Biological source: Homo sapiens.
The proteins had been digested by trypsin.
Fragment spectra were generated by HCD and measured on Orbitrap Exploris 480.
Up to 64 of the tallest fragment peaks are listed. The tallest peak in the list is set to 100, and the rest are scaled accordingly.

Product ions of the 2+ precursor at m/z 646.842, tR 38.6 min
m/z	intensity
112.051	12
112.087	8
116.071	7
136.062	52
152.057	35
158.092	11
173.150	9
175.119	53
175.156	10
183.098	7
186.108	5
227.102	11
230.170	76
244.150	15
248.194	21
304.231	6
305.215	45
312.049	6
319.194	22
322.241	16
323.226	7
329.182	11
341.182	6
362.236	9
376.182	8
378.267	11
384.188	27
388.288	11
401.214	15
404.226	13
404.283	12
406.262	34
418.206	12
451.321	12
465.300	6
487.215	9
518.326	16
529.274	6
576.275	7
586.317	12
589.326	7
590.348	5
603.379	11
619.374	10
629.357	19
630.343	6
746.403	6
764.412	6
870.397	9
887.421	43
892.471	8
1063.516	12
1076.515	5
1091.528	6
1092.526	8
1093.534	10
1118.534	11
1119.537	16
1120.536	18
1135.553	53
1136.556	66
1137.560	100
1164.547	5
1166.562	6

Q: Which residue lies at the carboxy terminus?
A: Arginine, written R.

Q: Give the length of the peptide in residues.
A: 9 residues.

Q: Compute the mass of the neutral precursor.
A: 1291.669 Da [(m/z − 1.00728) × 2].

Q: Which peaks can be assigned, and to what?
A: 175.119 y1 +R | 401.214 y3 +PE | 529.274 y4 +Q | 887.421 y8 | 406.262 b1 +[+304.2071]-T | 590.348 b3 +PS | 764.412 b5 +SS | 892.471 b6 +Q | 158.092 y1-NH3 | 384.188 y3-NH3 | 870.397 y8-NH3 | 746.403 b5-H2O | 378.267 a1 | 487.215 PSSSQ internal | 112.087 immonium R-NH3 | 305.215 whole tag

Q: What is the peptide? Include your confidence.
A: [+304.2071]-TPSSSQPER
Confidence in the match: almost certain, 99%

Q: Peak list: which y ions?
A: y1, y3, y4 and y8.

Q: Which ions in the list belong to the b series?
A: b1, b3, b5 and b6.

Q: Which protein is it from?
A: U4/U6 small nuclear ribonucleoprotein Prp3 (PRPF3, O43395), residues 172 to 180.